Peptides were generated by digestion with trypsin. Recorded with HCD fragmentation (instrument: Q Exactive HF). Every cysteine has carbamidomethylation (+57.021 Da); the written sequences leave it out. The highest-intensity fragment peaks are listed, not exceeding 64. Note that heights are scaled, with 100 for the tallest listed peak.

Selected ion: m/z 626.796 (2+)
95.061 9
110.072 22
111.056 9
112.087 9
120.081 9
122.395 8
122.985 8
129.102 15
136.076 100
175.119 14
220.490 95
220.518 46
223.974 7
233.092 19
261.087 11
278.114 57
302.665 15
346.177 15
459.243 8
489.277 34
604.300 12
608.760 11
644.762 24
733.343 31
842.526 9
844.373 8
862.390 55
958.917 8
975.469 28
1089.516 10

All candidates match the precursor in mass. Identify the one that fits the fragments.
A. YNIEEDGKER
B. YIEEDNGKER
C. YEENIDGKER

Which one? A, YNIEEDGKER. b and y ion matches: 8 for A, 3 for B and 4 for C.

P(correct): 99%
Fragment annotation: 175.119 is y1; 489.277 is y4; 604.300 is y5; 733.343 is y6; 862.390 is y7; 975.469 is y8; 1089.516 is y9; 278.114 is b2; 844.373 is y7-H2O; 261.087 is b2-NH3; 112.087 is R-NH3 immonium; 136.076 is Y immonium